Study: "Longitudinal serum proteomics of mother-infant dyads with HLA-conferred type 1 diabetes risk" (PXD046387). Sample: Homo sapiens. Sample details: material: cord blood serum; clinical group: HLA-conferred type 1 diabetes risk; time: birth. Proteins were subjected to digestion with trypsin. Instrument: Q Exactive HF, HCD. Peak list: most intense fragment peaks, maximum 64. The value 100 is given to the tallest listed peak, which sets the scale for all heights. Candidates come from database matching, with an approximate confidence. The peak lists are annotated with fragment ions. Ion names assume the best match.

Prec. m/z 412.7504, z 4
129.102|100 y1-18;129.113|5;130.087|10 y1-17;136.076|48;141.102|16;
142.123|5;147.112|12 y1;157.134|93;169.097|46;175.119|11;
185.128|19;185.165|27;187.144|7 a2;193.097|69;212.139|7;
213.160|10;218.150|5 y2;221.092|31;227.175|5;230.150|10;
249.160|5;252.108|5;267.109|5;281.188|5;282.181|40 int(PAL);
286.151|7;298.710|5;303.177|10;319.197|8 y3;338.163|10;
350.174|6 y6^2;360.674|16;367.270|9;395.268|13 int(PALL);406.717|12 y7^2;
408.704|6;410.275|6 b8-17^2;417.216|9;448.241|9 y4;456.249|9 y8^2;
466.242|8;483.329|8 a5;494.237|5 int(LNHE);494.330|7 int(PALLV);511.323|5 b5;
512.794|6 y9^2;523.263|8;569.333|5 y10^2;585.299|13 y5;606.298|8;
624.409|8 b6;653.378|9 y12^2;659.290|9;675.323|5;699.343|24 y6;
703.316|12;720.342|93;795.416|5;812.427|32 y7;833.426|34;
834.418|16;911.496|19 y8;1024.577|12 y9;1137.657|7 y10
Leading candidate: ITKPALLVLNHETAK
Match probability: 99%
Calculated monoisotopic mass: 1646.9719 Da | Precursor error: +0.3 ppm | Explained intensity: 36% | Cleavages seen: 11 of 14 | Protein's organism: Homo sapiens | Measured neutral mass: 1646.972 Da | Order not fixed by the main ion series: I1-K3, P4-A5